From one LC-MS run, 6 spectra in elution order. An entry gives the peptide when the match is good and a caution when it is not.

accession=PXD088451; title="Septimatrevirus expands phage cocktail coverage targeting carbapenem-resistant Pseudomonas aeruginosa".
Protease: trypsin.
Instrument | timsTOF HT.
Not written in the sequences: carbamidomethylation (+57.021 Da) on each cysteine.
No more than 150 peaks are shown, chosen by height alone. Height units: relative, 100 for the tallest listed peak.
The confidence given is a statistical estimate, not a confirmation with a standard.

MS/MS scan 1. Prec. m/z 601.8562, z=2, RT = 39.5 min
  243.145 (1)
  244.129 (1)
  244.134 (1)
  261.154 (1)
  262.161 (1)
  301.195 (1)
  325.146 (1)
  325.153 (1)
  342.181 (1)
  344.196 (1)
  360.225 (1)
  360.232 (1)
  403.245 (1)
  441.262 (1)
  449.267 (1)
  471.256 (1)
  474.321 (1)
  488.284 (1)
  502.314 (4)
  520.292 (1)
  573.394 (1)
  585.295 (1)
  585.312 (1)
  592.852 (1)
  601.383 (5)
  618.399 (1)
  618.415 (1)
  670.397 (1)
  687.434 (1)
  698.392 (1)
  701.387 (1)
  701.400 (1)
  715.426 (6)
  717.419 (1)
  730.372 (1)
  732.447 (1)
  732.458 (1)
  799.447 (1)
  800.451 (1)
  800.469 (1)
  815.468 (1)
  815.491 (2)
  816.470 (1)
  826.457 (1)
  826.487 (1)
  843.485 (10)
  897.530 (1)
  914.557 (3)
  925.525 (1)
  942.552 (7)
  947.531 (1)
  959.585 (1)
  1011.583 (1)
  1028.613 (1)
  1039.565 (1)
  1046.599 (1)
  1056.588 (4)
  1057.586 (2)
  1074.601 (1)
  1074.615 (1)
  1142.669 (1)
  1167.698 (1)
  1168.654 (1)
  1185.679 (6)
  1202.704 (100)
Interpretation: RVFVVNQVNK, probability 99%
Formula: C54H91N17O14 | Intensity explained: 87%
Fragment annotation: 261.154 = y2 +NK, 360.225 = y3 +V, 488.284 = y4 +Q, 701.400 = y6 +VN, 800.469 = y7 +V, 947.531 = y8 +F, 1046.599 = y9 +V, 403.245 = b3 +RVF, 502.314 = b4 +V, 301.195 = b5++ +V, 715.426 = b6 +N, 843.485 = b7 +Q, 942.552 = b8 +V, 1056.588 = b9 +N, 243.145 = y2-H2O, 244.129 = y2-NH3, 471.256 = y4-NH3, 585.295 = y5-NH3, 698.392 = b6-NH3, 826.457 = b7-NH3, 925.525 = b8-NH3, 1039.565 = b9-NH3, 520.292 = b9-NH3++, 474.321 = a4, 687.434 = a6, 815.491 = a7, 914.557 = a8, 592.852 = prec-H2O++, 1202.704 = prec, 1057.586 = b9 iso1

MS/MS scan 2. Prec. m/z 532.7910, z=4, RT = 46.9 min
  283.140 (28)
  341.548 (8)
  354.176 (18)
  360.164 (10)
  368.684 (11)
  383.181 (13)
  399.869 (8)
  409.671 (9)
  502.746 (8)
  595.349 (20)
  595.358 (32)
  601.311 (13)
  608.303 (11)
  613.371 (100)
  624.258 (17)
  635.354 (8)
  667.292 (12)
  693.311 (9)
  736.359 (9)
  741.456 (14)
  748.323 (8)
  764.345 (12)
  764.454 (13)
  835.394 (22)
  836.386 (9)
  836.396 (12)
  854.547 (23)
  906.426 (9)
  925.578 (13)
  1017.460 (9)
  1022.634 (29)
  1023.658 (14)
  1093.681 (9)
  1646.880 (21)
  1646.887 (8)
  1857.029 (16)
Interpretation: EAAPLHCQGAAPALKPGQALK, probability 90%
Formula: C93H154N28O27S | Intensity explained: 53%
Fragment annotation: 613.371 = y6, 741.456 = y7 +K, 854.547 = y8 +L, 925.578 = y9 +A, 1022.634 = y10 +P, 341.548 = y10+++, 1093.681 = y11 +A, 1646.880 = y16, 1857.029 = y18 +PL, 601.311 = b6-H2O, 1017.460 = b10-H2O, 283.140 = int PGQ, 354.176 = int PGQA, 693.311 = int PLHCQG

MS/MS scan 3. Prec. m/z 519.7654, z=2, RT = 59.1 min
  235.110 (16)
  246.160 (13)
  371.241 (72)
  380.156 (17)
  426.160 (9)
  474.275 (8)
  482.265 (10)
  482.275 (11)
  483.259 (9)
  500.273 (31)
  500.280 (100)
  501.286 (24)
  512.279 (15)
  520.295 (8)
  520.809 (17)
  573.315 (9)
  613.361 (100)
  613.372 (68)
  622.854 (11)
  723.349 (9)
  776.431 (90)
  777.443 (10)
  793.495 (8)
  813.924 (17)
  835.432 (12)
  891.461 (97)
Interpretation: FDYLEPVR, probability 99%
Formula: C49H71N11O14 | Intensity explained: 67%
Fragment annotation: 371.241 = y3 +PVR, 500.280 = y4 +E, 613.361 = y5 +L, 776.431 = y6 +Y, 891.461 = y7 +D, 426.160 = b3 +FDY, 482.275 = y4-H2O, 483.259 = y4-NH3, 235.110 = a2, 501.286 = y4 iso1

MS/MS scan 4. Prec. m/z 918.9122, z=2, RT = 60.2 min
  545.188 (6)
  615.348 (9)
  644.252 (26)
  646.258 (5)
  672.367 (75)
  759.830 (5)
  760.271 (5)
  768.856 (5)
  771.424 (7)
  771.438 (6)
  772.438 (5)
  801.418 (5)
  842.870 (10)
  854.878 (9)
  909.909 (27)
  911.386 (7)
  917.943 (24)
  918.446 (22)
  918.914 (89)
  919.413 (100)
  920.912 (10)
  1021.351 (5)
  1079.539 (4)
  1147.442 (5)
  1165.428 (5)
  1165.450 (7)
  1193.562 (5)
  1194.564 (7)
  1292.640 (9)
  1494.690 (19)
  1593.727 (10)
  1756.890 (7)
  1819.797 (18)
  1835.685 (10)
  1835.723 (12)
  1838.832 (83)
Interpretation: GADGDEVDCFVGPNLGSK, probability 90%
Formula: C76H117N21O30S | Intensity explained: 60%
Fragment annotation: 615.348 = y6, 672.367 = y7 +G, 771.438 = y8 +V, 1193.562 = y11 +DCF, 1292.640 = y12 +V, 768.856 = y14++ +DE, 1593.727 = y15 +G, 854.878 = y16++ +D, 545.188 = b6, 644.252 = b7 +V, 1165.450 = b11, 1147.442 = b11-H2O, 909.909 = prec-H2O++, 918.914 = prec++, 772.438 = y8 iso1, 919.413 = prec++ iso1, 1194.564 = y11 iso1

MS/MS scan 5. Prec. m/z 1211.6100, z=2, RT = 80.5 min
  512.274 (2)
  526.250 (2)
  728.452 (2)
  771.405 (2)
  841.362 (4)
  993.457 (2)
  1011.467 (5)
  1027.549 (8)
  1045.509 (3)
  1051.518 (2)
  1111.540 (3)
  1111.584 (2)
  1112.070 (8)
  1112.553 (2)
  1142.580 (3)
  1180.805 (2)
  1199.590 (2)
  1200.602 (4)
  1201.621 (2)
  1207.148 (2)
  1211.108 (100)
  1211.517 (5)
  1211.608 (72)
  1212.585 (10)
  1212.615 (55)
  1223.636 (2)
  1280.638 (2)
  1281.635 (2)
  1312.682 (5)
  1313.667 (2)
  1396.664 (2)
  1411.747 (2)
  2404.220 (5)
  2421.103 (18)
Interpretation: AEPLEADDGLVLGDPDSAVGLAAAR, probability 90%
Formula: C103H168N28O39 | Intensity explained: 33%
Fragment annotation: 728.452 = y8, 1027.549 = y11 +PDS, 1142.580 = y12 +D, 1199.590 = y13 +G, 1312.682 = y14 +L, 1411.747 = y15 +V, 1111.584 = y23++, 841.362 = b8, 1011.467 = b10 +GL, 1223.636 = b12 +VL, 1280.638 = b13 +G, 993.457 = b10-H2O, 1211.608 = prec++, 526.250 = int PLEAD, 1281.635 = b13 iso1

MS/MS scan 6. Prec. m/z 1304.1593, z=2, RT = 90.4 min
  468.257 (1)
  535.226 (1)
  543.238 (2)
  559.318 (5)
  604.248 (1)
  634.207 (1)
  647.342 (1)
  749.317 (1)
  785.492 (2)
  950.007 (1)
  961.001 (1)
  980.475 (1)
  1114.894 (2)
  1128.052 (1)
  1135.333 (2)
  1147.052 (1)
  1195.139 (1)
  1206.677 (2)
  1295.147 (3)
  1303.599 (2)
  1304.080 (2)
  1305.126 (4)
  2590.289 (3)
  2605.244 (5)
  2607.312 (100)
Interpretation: QSMSTDVSDFVAANQQILIANGLGK, probability 60%
Fragment annotation: 559.318 = y6, 785.492 = y8 +LI, 535.226 = b5, 749.317 = b7 +DV, 1295.147 = prec-H2O++, 2607.312 = prec